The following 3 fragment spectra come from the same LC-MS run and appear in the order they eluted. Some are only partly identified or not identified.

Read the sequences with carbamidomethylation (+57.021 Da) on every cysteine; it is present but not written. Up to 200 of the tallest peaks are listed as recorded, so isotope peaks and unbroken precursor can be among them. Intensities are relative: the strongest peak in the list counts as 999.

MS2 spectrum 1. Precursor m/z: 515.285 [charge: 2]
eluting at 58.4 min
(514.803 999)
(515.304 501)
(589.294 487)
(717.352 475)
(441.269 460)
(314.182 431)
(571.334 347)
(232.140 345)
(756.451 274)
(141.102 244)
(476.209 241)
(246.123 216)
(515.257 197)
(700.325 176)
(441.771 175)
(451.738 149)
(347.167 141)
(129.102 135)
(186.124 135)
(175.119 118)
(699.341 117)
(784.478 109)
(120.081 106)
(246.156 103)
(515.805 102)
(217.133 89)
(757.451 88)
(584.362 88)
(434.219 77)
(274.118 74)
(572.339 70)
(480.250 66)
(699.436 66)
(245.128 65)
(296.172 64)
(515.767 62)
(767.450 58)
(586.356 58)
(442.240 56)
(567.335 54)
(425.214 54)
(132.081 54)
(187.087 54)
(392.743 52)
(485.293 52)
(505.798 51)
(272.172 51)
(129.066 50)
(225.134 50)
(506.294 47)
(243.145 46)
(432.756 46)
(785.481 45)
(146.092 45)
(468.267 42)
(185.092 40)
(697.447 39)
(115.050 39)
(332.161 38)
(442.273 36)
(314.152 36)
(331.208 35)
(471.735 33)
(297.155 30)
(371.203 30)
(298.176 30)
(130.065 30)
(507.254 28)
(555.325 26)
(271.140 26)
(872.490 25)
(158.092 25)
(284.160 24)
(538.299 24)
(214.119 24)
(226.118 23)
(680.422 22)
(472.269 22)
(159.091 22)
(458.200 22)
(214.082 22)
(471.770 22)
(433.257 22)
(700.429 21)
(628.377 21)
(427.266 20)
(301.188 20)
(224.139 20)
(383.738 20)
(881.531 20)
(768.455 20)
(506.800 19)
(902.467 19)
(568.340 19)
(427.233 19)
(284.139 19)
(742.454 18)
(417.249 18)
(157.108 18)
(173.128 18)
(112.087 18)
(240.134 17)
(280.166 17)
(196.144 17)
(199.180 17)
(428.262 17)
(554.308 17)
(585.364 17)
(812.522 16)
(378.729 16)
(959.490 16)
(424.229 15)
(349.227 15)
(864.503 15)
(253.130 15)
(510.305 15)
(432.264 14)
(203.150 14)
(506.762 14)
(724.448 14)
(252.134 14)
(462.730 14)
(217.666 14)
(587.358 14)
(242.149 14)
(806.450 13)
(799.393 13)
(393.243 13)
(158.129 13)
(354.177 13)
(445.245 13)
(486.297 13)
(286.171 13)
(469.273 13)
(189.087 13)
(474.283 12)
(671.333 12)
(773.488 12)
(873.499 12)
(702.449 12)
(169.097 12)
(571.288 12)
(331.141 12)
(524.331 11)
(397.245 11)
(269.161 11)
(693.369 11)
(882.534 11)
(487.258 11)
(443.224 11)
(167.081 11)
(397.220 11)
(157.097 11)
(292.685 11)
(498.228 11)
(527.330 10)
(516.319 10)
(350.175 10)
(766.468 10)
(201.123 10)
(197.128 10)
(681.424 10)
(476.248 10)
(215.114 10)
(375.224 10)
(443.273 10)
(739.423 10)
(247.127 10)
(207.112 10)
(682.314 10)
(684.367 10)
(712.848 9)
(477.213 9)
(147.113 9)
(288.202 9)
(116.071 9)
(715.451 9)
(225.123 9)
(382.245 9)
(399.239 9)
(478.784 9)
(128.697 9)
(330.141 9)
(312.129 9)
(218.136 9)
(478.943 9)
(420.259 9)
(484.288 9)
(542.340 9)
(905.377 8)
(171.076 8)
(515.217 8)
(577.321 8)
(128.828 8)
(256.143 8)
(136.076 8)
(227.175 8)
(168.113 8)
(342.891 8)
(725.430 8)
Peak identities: y1 +R = 175.119, y2 +L = 288.202, y3 +W = 474.283, y4 +P = 571.334, y4^2 = 286.171, y5 +K = 699.436, y6 +G = 756.451, y6^2 = 378.729, y7^2 +W = 471.770, b2 +SW = 274.118, b3 +G = 331.141, y1-18 = 157.108, y1-17 = 158.092, y4-17 = 554.308, y6-17 = 739.423, a2 = 246.123, imm(R-17) = 112.087, imm(W) = 159.091, a2 13C = 247.127, y7^2 13C = 472.269, y4 13C = 572.339, y6 13C = 757.451
Likeliest peptide: SWGKPWLR (prob. 0.85)
Elemental formula: C50H72N14O10 | Precursor neutral mass: 1028.555 Da

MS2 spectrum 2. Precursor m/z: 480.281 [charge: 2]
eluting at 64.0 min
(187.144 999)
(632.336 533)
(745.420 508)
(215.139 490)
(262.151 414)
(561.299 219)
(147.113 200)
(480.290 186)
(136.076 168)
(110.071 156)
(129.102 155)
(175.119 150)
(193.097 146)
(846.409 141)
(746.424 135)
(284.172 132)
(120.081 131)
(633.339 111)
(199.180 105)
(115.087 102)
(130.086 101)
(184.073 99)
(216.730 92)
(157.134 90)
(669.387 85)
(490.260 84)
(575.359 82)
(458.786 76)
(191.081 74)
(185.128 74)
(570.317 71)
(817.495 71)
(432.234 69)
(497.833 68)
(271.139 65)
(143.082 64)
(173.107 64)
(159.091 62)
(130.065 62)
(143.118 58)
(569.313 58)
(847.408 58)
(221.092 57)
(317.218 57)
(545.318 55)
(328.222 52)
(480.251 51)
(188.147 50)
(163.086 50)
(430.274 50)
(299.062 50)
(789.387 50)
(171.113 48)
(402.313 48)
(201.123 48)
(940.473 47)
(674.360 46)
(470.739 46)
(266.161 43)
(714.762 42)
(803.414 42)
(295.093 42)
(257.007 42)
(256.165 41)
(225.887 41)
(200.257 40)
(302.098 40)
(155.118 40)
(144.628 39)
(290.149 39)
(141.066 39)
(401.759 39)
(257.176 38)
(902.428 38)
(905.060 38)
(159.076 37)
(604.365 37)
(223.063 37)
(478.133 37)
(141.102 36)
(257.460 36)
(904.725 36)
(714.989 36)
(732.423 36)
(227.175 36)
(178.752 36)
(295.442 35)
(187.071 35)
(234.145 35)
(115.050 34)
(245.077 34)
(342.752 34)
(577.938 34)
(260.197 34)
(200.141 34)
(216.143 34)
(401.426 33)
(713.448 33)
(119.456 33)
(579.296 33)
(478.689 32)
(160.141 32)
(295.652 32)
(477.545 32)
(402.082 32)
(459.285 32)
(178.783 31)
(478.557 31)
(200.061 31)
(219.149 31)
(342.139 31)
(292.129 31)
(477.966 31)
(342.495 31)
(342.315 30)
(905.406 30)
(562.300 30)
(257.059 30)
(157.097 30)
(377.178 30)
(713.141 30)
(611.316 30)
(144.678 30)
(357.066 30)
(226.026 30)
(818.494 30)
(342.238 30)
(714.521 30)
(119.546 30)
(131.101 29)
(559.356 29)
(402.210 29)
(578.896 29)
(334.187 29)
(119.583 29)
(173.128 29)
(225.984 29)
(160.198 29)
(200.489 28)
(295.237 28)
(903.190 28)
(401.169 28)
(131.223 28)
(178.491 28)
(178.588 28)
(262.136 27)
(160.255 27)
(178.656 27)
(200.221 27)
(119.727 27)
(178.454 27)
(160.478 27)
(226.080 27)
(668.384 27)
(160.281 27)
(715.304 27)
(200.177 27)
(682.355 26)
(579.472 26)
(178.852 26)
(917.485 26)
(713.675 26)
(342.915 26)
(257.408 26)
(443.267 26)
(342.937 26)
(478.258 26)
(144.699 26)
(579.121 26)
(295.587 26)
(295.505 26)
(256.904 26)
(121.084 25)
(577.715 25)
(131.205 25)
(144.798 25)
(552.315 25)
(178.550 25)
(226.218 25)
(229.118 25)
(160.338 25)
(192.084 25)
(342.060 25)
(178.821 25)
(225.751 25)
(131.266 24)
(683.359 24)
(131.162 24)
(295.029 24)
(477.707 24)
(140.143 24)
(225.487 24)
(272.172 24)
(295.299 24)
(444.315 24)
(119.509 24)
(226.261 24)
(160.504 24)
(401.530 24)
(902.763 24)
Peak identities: y1 +R = 175.119, y2 +S = 262.151, y3 +D = 377.178, y4 +L = 490.260, y5 +A = 561.299, y6 +A = 632.336, y7 +I = 745.420, b2 +TL = 215.139, b3 +I = 328.222, a2 = 187.144, int(IAA) = 256.165, a2 13C = 188.147, b2 13C = 216.143, y5 13C = 562.300, y6 13C = 633.339, y7 13C = 746.424
Likeliest peptide: TLIAALDSR (prob. 0.90)
Elemental formula: C41H74N12O14 | Precursor neutral mass: 958.547 Da

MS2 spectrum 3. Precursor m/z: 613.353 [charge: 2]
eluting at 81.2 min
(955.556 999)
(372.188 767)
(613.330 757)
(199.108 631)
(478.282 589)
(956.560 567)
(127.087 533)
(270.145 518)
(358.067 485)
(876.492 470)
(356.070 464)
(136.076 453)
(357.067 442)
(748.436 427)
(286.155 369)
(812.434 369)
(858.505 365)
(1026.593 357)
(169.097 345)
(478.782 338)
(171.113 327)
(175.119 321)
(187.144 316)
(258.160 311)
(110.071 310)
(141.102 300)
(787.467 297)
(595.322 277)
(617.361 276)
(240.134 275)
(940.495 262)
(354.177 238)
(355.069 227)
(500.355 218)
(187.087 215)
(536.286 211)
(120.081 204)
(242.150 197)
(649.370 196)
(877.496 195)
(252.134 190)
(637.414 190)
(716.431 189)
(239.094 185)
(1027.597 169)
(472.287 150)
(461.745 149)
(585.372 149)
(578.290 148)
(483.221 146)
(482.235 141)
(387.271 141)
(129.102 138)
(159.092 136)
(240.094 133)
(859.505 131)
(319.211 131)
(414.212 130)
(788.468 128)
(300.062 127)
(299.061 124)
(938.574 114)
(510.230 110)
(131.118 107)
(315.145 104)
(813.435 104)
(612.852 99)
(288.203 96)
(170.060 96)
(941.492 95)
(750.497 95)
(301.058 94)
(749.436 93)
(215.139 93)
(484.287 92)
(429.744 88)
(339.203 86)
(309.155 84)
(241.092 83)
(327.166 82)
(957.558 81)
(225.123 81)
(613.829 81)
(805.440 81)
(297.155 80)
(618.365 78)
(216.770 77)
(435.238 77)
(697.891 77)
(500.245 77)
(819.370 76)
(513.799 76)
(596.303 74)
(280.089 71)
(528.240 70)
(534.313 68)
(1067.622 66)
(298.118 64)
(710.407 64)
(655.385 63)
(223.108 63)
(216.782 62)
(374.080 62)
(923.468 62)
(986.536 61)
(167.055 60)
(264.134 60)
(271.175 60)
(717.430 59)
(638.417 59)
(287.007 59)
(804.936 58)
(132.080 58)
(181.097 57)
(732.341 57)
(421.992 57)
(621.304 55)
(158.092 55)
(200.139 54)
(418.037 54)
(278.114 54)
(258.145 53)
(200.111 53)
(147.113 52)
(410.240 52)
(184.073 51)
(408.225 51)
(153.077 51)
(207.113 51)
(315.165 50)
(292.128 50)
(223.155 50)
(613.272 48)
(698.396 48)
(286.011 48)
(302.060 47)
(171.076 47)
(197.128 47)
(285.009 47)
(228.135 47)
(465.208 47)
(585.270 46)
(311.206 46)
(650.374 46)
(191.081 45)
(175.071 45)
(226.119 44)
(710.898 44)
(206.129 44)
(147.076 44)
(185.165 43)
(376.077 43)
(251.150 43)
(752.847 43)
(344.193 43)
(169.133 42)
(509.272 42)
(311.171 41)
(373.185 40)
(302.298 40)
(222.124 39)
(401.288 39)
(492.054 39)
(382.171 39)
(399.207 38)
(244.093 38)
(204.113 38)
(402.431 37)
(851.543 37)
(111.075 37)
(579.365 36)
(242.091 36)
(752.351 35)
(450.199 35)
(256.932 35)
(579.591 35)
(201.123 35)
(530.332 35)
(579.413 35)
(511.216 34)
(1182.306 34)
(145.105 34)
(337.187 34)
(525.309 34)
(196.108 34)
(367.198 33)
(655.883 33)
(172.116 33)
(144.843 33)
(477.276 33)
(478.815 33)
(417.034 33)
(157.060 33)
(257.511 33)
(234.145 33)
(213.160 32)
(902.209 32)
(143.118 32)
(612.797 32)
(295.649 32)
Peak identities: nothing assigned
Likeliest peptide: not identified
Precursor neutral mass: 1224.691 Da

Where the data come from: The biological material was derived from Phaffia rhodozyma. The study asks how the E3 ubiquitin ligase PTR1 regulates carotenoid, sterol and lipid metabolism in the astaxanthin-producing yeast Xanthophyllomyces dendrorhous. Ubiquitinated peptides from wild-type strain CBS 6938 cells were compared with those from a PTR1-disrupted mutant. Experimental condition: strain: CBS 6938; genotype: wild type; material: cells; time: 12 h culture; extract: K-ε-GG ubiquitin remnant peptide enrichment. The proteins had been digested by trypsin. Fragmentation was carried out by HCD, with Q Exactive HF-X as the instrument.